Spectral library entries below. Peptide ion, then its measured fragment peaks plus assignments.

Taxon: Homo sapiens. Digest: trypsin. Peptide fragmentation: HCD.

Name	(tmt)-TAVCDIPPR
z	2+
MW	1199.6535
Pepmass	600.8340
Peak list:
110.071 (rel. 4) 112.087 (rel. 7)(R-NH3 immonium) 113.071 (rel. 3) 115.086 (rel. 4) 116.071 (rel. 3) 120.081 (rel. 3)
136.076 (rel. 4) 143.118 (rel. 3)(int AV-CO) 157.097 (rel. 5) 158.092 (rel. 7)(y1-NH3) 159.077 (rel. 3) 171.077 (rel. 2)
171.113 (rel. 3)(int AV) 173.150 (rel. 3) 175.119 (rel. 46)(y1) 175.157 (rel. 3) 183.150 (rel. 3)(int IP-CO) 185.093 (rel. 3)
188.160 (rel. 3) 189.088 (rel. 3) 199.071 (rel. 11) 201.124 (rel. 3) 211.144 (rel. 6)(int IP) 212.103 (rel. 7)
212.139 (rel. 7) 214.082 (rel. 3) 217.082 (rel. 10) 227.103 (rel. 19) 227.916 (rel. 3) 230.114 (rel. 5)
230.170 (rel. 33)(intact tag) 240.098 (rel. 12) 241.095 (rel. 4) 244.093 (rel. 3) 249.052 (rel. 5) 255.145 (rel. 14)(y2-NH3)
260.125 (rel. 3) 272.172 (rel. 7)(y2) 273.120 (rel. 4) 287.134 (rel. 4) 290.146 (rel. 7) 303.223 (rel. 6)(a1)
304.162 (rel. 2) 309.120 (rel. 7) 309.193 (rel. 5) 310.104 (rel. 3) 327.130 (rel. 10) 331.218 (rel. 9)(b1)
333.217 (rel. 3) 352.198 (rel. 31)(y3-NH3) 360.141 (rel. 5) 361.184 (rel. 4) 361.211 (rel. 13) 369.225 (rel. 27)(y3)
374.261 (rel. 2)(a2) 376.276 (rel. 12) 401.178 (rel. 3) 402.255 (rel. 12)(b2) 403.232 (rel. 4) 418.205 (rel. 19)
438.162 (rel. 5) 473.328 (rel. 3)(a3) 474.262 (rel. 3) 474.303 (rel. 6) 475.344 (rel. 4) 482.309 (rel. 84)(y4)
489.242 (rel. 18) 501.324 (rel. 8)(b3) 517.765 (rel. 4) 539.780 (rel. 3) 541.776 (rel. 3) 545.304 (rel. 8)
561.327 (rel. 9) 586.358 (rel. 3) 604.376 (rel. 16) 617.381 (rel. 3) 630.349 (rel. 8) 631.318 (rel. 3)
632.336 (rel. 31) 647.375 (rel. 7) 685.481 (rel. 4) 686.484 (rel. 6) 689.330 (rel. 3) 700.342 (rel. 4)(y6)
701.394 (rel. 5) 719.360 (rel. 100)(b5) 745.421 (rel. 13) 799.414 (rel. 3)(y7) 804.453 (rel. 4)(a6) 828.455 (rel. 4)
829.464 (rel. 7) 832.443 (rel. 17)(b6) 870.451 (rel. 6)(y8) 874.460 (rel. 3) 961.489 (rel. 3) 971.500 (rel. 5)
1042.536 (rel. 6) 1043.535 (rel. 13) 1045.544 (rel. 11) 1162.659 (rel. 14)
END
Conf.: very strong

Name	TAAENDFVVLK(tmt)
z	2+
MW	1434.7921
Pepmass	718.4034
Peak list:
110.071 (rel. 16) 115.087 (rel. 4)(int AA-CO) 120.081 (rel. 22)(F immonium) 136.076 (rel. 18) 143.081 (rel. 6)(int AA) 145.097 (rel. 31)(a2)
147.113 (rel. 12) 155.081 (rel. 5)(b2-H2O) 158.092 (rel. 5) 171.076 (rel. 4) 173.092 (rel. 66)(b2) 173.149 (rel. 4)
175.119 (rel. 26) 187.144 (rel. 3) 193.097 (rel. 5) 195.076 (rel. 3) 199.108 (rel. 6) 201.087 (rel. 23)(int AE)
213.087 (rel. 4) 215.139 (rel. 5) 218.149 (rel. 3) 219.149 (rel. 4)(int FV-CO) 225.087 (rel. 3) 226.082 (rel. 8)(int EN-H2O)
226.118 (rel. 5)(b3-H2O) 227.919 (rel. 3) 230.077 (rel. 10)(int ND) 230.170 (rel. 43)(intact tag) 235.107 (rel. 3)(int DF-CO) 244.093 (rel. 5)(int EN)
244.129 (rel. 26)(b3) 247.143 (rel. 6)(int FV) 248.181 (rel. 4) 257.161 (rel. 6) 263.102 (rel. 5)(int DF) 270.108 (rel. 4)
272.123 (rel. 3)(int AAE) 273.212 (rel. 4) 274.187 (rel. 53) 275.138 (rel. 4) 301.207 (rel. 4) 315.130 (rel. 6)(int AEN)
324.082 (rel. 4) 332.108 (rel. 3) 341.109 (rel. 9)(int END-H2O) 345.197 (rel. 5) 359.118 (rel. 9)(int END) 359.213 (rel. 5)
362.169 (rel. 3)(int DFV) 373.171 (rel. 5)(b4) 375.272 (rel. 3) 376.276 (rel. 82)(y1) 377.145 (rel. 14)(int NDF) 389.214 (rel. 9)
412.145 (rel. 4) 413.130 (rel. 3) 430.157 (rel. 12)(int AEND) 443.154 (rel. 4) 445.191 (rel. 4) 457.296 (rel. 3)
458.280 (rel. 5) 470.188 (rel. 3)(b5-NH3) 476.213 (rel. 3)(int NDFV) 489.360 (rel. 85)(y2) 490.253 (rel. 3) 509.202 (rel. 4)
532.202 (rel. 4) 534.303 (rel. 9) 535.306 (rel. 10) 567.203 (rel. 4) 577.224 (rel. 3) 584.230 (rel. 4)(b6-H2O)
585.215 (rel. 6)(b6-NH3) 586.339 (rel. 11) 587.334 (rel. 3) 588.428 (rel. 100)(y3) 602.240 (rel. 4)(b6) 618.311 (rel. 3)
657.377 (rel. 11) 685.404 (rel. 4) 686.383 (rel. 3) 687.497 (rel. 60)(y4) 739.398 (rel. 11) 740.401 (rel. 12)
741.376 (rel. 3) 756.444 (rel. 5) 799.449 (rel. 5) 811.476 (rel. 3) 831.395 (rel. 3) 834.564 (rel. 30)(y5)
838.465 (rel. 5) 839.469 (rel. 7) 885.484 (rel. 3) 901.479 (rel. 3) 902.483 (rel. 4) 919.399 (rel. 3)
949.592 (rel. 13)(y6) 1048.438 (rel. 3) 1063.633 (rel. 10)(y7) 1117.552 (rel. 4)
END
Conf.: very strong